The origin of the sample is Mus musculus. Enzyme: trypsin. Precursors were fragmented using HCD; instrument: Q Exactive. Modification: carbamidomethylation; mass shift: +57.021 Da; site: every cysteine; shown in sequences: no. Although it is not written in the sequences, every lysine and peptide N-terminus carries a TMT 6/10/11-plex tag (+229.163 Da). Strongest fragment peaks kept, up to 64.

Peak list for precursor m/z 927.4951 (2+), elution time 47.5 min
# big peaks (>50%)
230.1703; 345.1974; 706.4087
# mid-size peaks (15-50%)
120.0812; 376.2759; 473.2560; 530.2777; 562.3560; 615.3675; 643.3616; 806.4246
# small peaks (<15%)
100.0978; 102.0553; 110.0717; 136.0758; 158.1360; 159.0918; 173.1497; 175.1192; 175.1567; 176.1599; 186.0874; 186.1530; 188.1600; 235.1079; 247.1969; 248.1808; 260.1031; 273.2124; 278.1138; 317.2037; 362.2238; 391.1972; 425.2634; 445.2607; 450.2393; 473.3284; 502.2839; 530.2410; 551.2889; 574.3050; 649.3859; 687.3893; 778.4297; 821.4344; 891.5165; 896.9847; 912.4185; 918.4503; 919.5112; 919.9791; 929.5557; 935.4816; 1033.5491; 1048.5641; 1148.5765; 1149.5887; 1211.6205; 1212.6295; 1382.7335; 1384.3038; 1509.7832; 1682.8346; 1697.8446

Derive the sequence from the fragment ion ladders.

The precursor ion at m/z 927.4951 carries charge 2+, so its neutral mass is 1852.976 Da.

Reading from the C-terminal end, the y series starts at water plus a proton (19.018):
y1 376.2759: +357.2581 = K(+229.16)
y2 562.3560: +186.0801 = W
y3 649.3859: +87.0299 = S
y4 706.4087: +57.0228 = G
y5 821.4344: +115.0257 = D
y6 935.4816: +114.0472 = N
y7 1048.5641: +113.0825 = L/I
y8 1211.6205: +163.0564 = Y
y(n) 1509.7832: +298.1627 = residues left unassigned
MH+ minus the last y ion: 344.20 = D with the terminal +229.16

The b series goes from the N-terminus, and its starting value is a proton (1.007):
b1 345.1974: +344.1901 = D with the terminal +229.16
b2 473.2560: +128.0586 = Q
b3 530.2777: +57.0217 = G
b4 643.3616: +113.0839 = L/I
b5 806.4246: +163.0630 = Y
b6 919.5112: +113.0866 = L/I
b7 1033.5491: +114.0379 = N
b8 1148.5765: +115.0274 = D

Answer: the peptide is DQGLYINDGSWK, with calculated mass 1852.973 Da. The steps do not tell L from I, so the letters chosen there are not shown by the ladders.

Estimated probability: 99%
Labelled peaks:
- 136.0758: imm Y
- 159.0918: imm W
- 186.0874: int(QG)
- 230.1703: whole tag
- 317.2037: a1
- 345.1974: b1
- 376.2759: y1
- 391.1972: int(YIN)
- 445.2607: a2
- 473.2560: b2
- 502.2839: a3
- 530.2777: b3
- 562.3560: y2
- 615.3675: a4
- 643.3616: b4
- 649.3859: y3
- 706.4087: y4
- 778.4297: a5
- 806.4246: b5
- 821.4344: y5
- 891.5165: a6
- 918.4503: y6-17
- 919.5112: b6
- 935.4816: y6
- 1033.5491: b7
- 1048.5641: y7
- 1148.5765: b8
- 1149.5887: b8 iso1
- 1211.6205: y8
- 1212.6295: y8 iso1
- 1509.7832: y11